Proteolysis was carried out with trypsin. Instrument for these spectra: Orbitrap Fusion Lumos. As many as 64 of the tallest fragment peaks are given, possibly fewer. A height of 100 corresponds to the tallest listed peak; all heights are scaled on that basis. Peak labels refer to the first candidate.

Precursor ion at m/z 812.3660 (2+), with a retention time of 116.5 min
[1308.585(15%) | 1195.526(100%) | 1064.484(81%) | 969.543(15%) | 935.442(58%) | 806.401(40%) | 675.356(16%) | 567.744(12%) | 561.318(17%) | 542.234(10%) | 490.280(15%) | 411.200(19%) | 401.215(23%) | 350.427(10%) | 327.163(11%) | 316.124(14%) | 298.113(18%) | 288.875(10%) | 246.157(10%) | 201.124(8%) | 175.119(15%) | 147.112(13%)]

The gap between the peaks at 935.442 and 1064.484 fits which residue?
Delta = 129.042; match: glutamate (E) (residue mass 129.043).

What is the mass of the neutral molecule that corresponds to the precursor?
Computed: 1622.717 Da. Method: (m/z − 1.00728) × 2.

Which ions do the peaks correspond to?
175.119 y1
246.157 y2
490.280 y4
561.318 y5
675.356 y6
806.401 y7
935.442 y8
1064.484 y9
1195.526 y10
316.124 b5
298.113 b5-H2O
411.200 b6-H2O
542.234 b7-H2O

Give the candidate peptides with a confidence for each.
SGGGGLMEEMNAMLAR - confident

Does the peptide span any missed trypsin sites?
No missed sites.

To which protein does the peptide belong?
Vasodilator-stimulated phosphoprotein (VASP, P50552), residues 258 to 273.

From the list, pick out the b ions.
b5.

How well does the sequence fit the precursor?
m/z calculated: 812.3680. Resulting error: -2.5 ppm.